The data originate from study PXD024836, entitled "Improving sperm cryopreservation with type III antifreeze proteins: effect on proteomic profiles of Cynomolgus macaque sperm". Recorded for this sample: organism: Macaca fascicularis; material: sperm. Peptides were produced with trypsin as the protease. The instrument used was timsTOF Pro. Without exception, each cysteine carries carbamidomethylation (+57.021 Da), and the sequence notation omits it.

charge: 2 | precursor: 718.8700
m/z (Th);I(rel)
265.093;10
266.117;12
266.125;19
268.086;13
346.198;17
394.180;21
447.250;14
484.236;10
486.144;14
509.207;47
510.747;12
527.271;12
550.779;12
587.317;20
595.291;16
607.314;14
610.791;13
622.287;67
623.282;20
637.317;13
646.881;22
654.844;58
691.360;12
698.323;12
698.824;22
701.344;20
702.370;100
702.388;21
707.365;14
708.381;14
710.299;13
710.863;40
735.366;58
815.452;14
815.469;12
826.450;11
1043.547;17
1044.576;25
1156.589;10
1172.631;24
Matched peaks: 447.250 y5, 702.370 y8, 815.469 y9, 654.844 y13²⁺, 266.125 b3, 394.180 b4, 509.207 b5, 622.287 b6, 735.366 b7, 587.317 y7-H2O, 637.317 b14-NH3²⁺
Candidates:
  GAHQN[Deamidated]IIPASTGAAK, 99%
Formula: C61H101N19O21
Calculated mass: 1435.7419 Da
Measured neutral mass: 1435.725 Da
Residues the ladder does not order: G1-A2, P8-S10, T11-K15